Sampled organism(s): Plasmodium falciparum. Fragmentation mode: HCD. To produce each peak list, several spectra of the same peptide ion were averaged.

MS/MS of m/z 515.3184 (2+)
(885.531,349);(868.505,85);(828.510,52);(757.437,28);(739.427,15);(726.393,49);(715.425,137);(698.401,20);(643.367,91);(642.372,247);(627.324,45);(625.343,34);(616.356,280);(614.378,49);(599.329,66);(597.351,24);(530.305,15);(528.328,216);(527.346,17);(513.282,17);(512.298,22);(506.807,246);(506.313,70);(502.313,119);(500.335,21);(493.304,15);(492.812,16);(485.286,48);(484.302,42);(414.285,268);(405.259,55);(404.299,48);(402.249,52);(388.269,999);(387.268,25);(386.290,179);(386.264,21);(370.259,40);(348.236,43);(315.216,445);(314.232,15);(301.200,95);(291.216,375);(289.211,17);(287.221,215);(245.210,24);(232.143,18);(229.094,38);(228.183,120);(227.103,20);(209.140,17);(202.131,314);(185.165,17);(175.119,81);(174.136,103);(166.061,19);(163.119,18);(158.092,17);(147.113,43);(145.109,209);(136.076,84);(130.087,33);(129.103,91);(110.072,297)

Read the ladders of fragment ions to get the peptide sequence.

The precursor, m/z 515.3184 with charge state 2+, has neutral mass 1028.622 Da.

y series read C-terminus first; origin at water plus a proton (19.018):
y1 291.216: +272.198 = K(+144.10)
y2 388.269: +97.053 = P
y3 502.313: +114.044 = N
y4 616.356: +114.043 = N
y5 715.425: +99.069 = V
y6 828.510: +113.085 = L/I
MH+ - last y ion: 201.12 = G with the terminal +144.10

Starting from a proton (1.007), the b series reads from the N-terminus:
b1 202.131: +201.124 = G with the terminal +144.10
b2 315.216: +113.085 = L/I
b3 414.285: +99.069 = V
b4 528.328: +114.043 = N
b5 642.372: +114.044 = N
b6 739.427: +97.055 = P
The last b ion falls 272.19 short of MH+ minus water, which corresponds to K(+144.10)

Answer: the peptide is (+144.10)-GLVNNPK(+144.10), with calculated mass 1028.622 Da. Note that the steps do not separate L from I.

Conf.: confident
Fragment assignments:
291.216: y1 +K(+144.10)
388.269: y2 +P
502.313: y3 +N
616.356: y4 +N
715.425: y5 +V
828.510: y6 +L
202.131: b1 +(+144.10)-G
315.216: b2 +L
414.285: b3 +V
528.328: b4 +N
642.372: b5 +N
739.427: b6 +P
370.259: y2-H2O
484.302: y3-H2O
485.286: y3-NH3
599.329: y4-NH3
698.401: y5-NH3
625.343: b5-NH3
174.136: a1
287.221: a2
386.290: a3
500.335: a4
614.378: a5
506.313: precursor-H2O++
506.807: precursor-NH3++
229.094: int NN
145.109: cleaved tag
643.367: b5 isotope